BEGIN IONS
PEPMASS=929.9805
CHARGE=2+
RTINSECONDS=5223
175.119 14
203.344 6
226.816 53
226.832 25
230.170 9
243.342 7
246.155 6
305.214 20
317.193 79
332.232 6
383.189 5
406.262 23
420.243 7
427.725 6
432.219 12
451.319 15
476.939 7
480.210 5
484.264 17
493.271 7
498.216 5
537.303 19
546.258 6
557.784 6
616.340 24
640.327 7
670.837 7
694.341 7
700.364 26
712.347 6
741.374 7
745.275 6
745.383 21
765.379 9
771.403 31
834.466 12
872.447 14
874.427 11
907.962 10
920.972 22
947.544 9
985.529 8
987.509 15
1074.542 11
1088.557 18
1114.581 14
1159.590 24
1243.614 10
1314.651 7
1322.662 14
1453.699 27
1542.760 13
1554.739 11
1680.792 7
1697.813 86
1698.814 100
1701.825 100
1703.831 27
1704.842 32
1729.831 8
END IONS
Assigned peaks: 175.119 (y(1) +R), 246.155 (y(2) +A), 317.193 (y(3) +A), 432.219 (y(4) +D), 616.340 (y(6) +AI), 745.383 (y(7) +E), 874.427 (y(8) +E), 987.509 (y(9) +L), 1088.557 (y(10) +T), 1159.590 (y(11) +A), 1322.662 (y(12) +Y), 1453.699 (y(13) +M), 406.262 (b(1) +[+304.2071]-T), 537.303 (b(2) +M), 700.364 (b(3) +Y), 771.403 (b(4) +A), 872.447 (b(5) +T), 985.529 (b(6) +L), 1114.581 (b(7) +E), 1243.614 (b(8) +E), 1314.651 (b(9) +A), 1542.760 (b(11) +ID), 920.972 (prec-H2O 2+), 305.214 (intact tag)
Top hit: [+304.2071]-TMYATLEEAIDAAR
Estimated confidence: very strong
Elemental formula: C74[13C]7H132N18[15N]2O27S
Calculated mass: 1857.9467 Da
Share of listed intensity explained: 42%
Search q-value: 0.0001
Precursor neutral mass: 1857.946 Da
Order not fixed by the main ion series: none

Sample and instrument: The proteins were cleaved with trypsin. Mass spectrometer: Orbitrap Fusion Lumos.